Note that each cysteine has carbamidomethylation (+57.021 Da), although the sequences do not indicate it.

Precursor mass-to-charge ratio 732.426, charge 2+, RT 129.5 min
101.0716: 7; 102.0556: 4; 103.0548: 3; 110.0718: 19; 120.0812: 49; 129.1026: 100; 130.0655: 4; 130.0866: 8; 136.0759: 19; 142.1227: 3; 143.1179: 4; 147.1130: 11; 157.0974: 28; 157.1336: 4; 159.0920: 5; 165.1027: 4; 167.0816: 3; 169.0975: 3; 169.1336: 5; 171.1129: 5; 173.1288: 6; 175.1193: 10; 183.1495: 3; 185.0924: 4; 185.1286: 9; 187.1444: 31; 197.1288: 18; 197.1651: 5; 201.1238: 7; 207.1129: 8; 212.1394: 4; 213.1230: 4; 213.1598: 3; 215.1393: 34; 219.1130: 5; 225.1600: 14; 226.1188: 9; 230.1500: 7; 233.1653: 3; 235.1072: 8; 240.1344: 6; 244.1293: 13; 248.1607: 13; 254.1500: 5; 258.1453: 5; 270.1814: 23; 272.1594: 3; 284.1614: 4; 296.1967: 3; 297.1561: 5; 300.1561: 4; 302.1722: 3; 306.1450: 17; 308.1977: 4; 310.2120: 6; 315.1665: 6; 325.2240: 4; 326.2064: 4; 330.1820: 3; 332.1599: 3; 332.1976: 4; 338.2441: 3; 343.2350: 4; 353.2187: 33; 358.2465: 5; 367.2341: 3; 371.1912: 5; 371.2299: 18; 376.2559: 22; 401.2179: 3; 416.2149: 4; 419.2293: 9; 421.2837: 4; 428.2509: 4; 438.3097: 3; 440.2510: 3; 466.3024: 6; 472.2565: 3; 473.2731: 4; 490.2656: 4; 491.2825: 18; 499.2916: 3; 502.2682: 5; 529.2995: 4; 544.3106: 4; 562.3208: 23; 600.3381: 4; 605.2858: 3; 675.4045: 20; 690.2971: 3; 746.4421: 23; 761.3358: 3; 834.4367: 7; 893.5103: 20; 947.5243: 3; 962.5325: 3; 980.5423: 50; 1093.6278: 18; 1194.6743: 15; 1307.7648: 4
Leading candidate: GVLTLSFALADKTK (prob. 99%)
Modified residues: none
Formula: C67H114N16O20
Theoretical neutral mass: 1462.8395 Da
Share of listed intensity explained: 75%
Precursor neutral mass: 1462.837 Da
Residues whose order the peaks leave open: G1-V2
Fragment annotation:
y1 147.1130
y2 248.1607
y3 376.2559
y4 491.2825
y5 562.3208
y6 675.4045
y7 746.4421
y8 893.5103
y9 980.5423
y10 1093.6278
y11 1194.6743
y12 1307.7648
b2 157.0974
b3 270.1814
b4 371.2299
y1-NH3 130.0866
y2-H2O 230.1500
y3-H2O 358.2465
y4-H2O 473.2731
y5-H2O 544.3106
y9-H2O 962.5325
b4-H2O 353.2187
b5-H2O 466.3024
b12-NH3(2+) 600.3381
a2 129.1026
a4 343.2350
AL-CO internal 157.1336
LS-CO internal 173.1288
AL internal 185.1286
LT-CO internal 187.1444
LT-H2O internal 197.1288
LS internal 201.1238
SF-CO internal 207.1129
VL internal 213.1598
LT internal 215.1393
FA internal 219.1130
SF internal 235.1072
DK internal 244.1293
TLS-H2O internal 284.1614
LAD internal 300.1561
TLS internal 302.1722
SFA internal 306.1450
ADK internal 315.1665
FAL internal 332.1976
ALAD internal 371.1912
ADKT internal 416.2149
LSFA internal 419.2293
LADK internal 428.2509
immonium F 120.0812

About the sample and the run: Biological source: Homo sapiens. Experimental condition: material: peripheral blood mononuclear cells; treatment: inflammatory stimulation plus dexamethasone; extract: cytoplasmic proteins. The proteins had been digested by trypsin. Fragmentation: HCD.